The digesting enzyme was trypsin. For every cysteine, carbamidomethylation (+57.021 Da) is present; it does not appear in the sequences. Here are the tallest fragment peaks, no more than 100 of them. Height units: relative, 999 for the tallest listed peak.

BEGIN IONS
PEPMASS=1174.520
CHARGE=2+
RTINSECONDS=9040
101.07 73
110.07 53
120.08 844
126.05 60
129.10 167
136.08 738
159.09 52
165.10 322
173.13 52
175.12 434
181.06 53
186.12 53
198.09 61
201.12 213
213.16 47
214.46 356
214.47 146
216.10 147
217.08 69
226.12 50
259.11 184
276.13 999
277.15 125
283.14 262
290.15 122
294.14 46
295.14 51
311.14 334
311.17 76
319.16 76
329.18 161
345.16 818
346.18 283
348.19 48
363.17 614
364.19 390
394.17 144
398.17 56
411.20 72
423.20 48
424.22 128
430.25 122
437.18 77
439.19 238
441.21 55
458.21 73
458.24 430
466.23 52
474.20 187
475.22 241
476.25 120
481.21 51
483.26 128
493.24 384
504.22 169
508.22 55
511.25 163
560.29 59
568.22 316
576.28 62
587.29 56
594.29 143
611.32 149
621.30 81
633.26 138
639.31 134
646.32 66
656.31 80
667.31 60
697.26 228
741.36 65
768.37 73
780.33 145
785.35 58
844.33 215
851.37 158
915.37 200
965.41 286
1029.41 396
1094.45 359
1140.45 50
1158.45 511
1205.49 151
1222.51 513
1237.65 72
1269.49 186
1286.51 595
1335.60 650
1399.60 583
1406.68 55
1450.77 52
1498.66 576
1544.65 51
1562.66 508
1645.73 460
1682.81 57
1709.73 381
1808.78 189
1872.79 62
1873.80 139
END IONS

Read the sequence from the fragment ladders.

A neutral mass of 2347.025 Da follows from the precursor at m/z 1174.520 with charge 2+.

The y ions, taken from the C-terminus, build up from water plus a proton (19.018):
y1 175.12: +156.10 = R
y2 290.15: +115.03 = D
y3 437.18: +147.03 = M(+15.99)
y4 568.22: +131.04 = M
y5 697.26: +129.04 = E
y6 844.33: +147.07 = F
y7 915.37: +71.04 = A
y8 1029.41: +114.04 = N
y9 1158.45: +129.04 = E
y10 1286.51: +128.06 = Q
y11 1399.60: +113.09 = L/I
y12 1562.66: +163.06 = Y
y13 1709.73: +147.07 = F
y14 1872.79: +163.06 = Y
What remains between the final y ion and the whole peptide (MH+)? 475.24 = a gap of unknown composition

b-ion series, N-terminus onward, starting at 1.007 (a proton):
b2 276.13: +275.12 = possibly F + Q, or K + M(+15.99)
b3 363.17: +87.04 = S
b4 476.25: +113.08 = L/I
b5 639.31: +163.06 = Y

These singly charged ions give only part of the sequence: <gap 275.12>SLYFYLQENAFEMM[+15.9949]DR. Leu and Ile weigh the same, so both are written L.

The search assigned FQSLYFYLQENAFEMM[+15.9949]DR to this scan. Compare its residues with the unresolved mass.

275.12 Da is FQ, whose residues add up to 275.127.
Whole peptide: calculated 2347.029 Da, measured 2347.025.

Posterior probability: 90%
Alternatives: FQSLYFYLQENAFEM[+15.9949]MDR [10%]
Peak annotations (first sequence): 101.07 = imm Q, 120.08 = imm F, 136.08 = imm Y, 173.13 = internal-SL-CO, 175.12 = y1+, 198.09 = internal-QS-H2O, 201.12 = internal-SL, 216.10 = internal-QS, 259.11 = b2-NH3+, 276.13 = b2+, 277.15 = internal-LY, 283.14 = internal-YF-CO, 290.15 = y2+, 311.14 = internal-YF, 311.17 = internal-QSL-H2O, 329.18 = internal-QSL, 345.16 = b3-H2O+, 346.18 = internal-SLY-H2O, 363.17 = b3+, 364.19 = internal-SLY, 424.22 = internal-LYF, 437.18 = y3+, 458.24 = b4-H2O+, 474.20 = internal-YFY, 476.25 = b4+, 504.22 = y4-CH4SO+, 511.25 = internal-SLYF, 568.22 = y4+, 587.29 = internal-LYFY, 611.32 = a5+, 621.30 = b5-H2O+, 633.26 = y5-CH4SO+, 639.31 = b5+, 697.26 = y5+, 768.37 = b6-H2O+, 780.33 = y6-CH4SO+, 844.33 = y6+, 851.37 = y7-CH4SO+, 915.37 = y7+, 965.41 = y8-CH4SO+, 1029.41 = y8+, 1094.45 = y9-CH4SO+, 1140.45 = y9-H2O+, 1158.45 = y9+, 1222.51 = y10-CH4SO+, 1269.49 = y10-NH3+, 1286.51 = y10+, 1335.60 = y11-CH4SO+, 1399.60 = y11+, 1498.66 = y12-CH4SO+, 1544.65 = y12-H2O+, 1562.66 = y12+, 1645.73 = y13-CH4SO+, 1709.73 = y13+, 1808.78 = y14-CH4SO+, 1872.79 = y14+, 1873.80 = y14+ iso1